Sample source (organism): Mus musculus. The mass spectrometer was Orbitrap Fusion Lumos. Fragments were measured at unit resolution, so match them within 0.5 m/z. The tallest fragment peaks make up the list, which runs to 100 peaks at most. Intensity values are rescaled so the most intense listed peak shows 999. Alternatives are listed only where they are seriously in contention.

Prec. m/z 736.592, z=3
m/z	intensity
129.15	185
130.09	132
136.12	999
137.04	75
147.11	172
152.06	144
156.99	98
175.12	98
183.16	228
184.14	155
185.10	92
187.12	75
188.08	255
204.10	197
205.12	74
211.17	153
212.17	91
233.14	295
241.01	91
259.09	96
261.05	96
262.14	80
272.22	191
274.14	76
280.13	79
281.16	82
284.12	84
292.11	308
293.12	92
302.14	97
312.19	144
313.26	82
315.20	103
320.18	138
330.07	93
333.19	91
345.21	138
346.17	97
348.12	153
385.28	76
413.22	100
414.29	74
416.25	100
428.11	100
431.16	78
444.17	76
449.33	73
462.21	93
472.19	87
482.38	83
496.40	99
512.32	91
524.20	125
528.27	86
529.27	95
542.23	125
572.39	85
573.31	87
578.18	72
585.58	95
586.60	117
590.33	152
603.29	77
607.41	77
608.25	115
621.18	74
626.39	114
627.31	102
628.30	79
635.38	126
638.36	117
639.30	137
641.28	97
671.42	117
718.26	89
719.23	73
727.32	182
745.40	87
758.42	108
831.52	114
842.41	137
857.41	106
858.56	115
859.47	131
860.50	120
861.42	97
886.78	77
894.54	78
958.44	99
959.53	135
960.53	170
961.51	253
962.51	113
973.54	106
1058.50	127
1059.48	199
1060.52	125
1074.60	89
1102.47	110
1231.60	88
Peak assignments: 147.11 [y(1)] | 204.10 [y(2)] | 333.19 [y(3)] | 462.21 [y(4)] | 590.33 [y(5)] | 727.32 [y(6)] | 842.41 [y(7)] | 973.54 [y(8)] | 1102.47 [y(9)] | 745.40 [y(12)++] | 831.52 [y(14)++] | 274.14 [b(4)++] | 719.23 [b(6)] | 129.15 [y(1)-H2O] | 187.12 [y(2)-NH3] | 315.20 [y(3)-H2O] | 444.17 [y(4)-H2O] | 607.41 [y(10)-H2O++] | 886.78 [y(15)-H2O++] | 156.99 [b(2)-H3PO4] | 320.18 [b(3)-H3PO4] | 621.18 [b(6)-H3PO4] | 136.12 [Y immonium]
Candidate sequences:
  SS[+79.9663]YEGDEEEEMDHQEEGK - likely
  S[+79.9663]SYEGDEEEEMDHQEEGK - long shot
The peaks do not settle the modification site.
Protein: Ubiquitin carboxyl-terminal hydrolase 4 (Usp4, P35123)
Precursor neutral mass: 2206.754 Da